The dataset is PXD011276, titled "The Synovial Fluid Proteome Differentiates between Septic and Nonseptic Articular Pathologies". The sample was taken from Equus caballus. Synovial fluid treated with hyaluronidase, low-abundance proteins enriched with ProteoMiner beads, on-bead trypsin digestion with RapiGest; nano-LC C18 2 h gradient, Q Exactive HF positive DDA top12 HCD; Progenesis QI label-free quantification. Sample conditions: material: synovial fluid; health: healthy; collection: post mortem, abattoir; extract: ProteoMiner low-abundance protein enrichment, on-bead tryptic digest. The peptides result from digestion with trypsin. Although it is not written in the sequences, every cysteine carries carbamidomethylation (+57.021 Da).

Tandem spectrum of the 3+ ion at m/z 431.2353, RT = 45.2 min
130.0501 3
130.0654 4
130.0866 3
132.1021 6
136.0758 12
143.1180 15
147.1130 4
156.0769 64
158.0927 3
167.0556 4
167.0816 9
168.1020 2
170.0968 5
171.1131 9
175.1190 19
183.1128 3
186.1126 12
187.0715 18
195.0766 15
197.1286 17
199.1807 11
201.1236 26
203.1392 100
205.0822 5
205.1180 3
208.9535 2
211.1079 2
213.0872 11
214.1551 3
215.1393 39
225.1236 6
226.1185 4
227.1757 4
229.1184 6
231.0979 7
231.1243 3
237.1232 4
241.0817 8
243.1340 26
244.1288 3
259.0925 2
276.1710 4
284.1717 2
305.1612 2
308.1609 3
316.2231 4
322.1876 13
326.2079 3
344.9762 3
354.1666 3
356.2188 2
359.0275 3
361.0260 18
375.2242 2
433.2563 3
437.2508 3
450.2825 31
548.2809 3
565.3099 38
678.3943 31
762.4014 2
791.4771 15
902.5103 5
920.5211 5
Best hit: EELELLDKFR (99%)
Modified residues: none
Elemental formula: C58H94N14O19
Theoretical neutral mass: 1290.6820 Da
Bond coverage: 8 of 9
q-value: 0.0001
Organism: Equus caballus
Observed mass: 1290.684 Da
Peak labels: [(175.12, "y1"), (322.19, "y2"), (450.28, "y3"), (565.31, "y4"), (678.39, "y5"), (791.48, "y6"), (920.52, "y7"), (259.09, "b2"), (158.09, "y1-NH3"), (305.16, "y2-NH3"), (433.26, "y3-NH3"), (548.28, "y4-NH3"), (902.51, "y7-H2O"), (241.08, "b2-H2O"), (354.17, "b3-H2O"), (231.10, "a2"), (356.22, "LEL internal")]